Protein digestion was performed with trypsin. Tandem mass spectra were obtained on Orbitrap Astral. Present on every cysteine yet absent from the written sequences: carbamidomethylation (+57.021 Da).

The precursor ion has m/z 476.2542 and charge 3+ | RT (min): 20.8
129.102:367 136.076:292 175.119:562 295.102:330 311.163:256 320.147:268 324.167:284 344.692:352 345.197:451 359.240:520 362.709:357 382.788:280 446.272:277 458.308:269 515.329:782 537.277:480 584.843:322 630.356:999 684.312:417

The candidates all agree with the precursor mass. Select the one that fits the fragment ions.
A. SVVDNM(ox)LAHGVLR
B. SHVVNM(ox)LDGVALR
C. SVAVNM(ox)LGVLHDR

B
Matching b and y ions: 1 for A, 8 for B and 1 for C.

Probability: 99%
Matched peaks:
175.119  y1
359.240  y3
458.308  y4
515.329  y5
630.356  y6
324.167  b3
537.277  b5
684.312  b6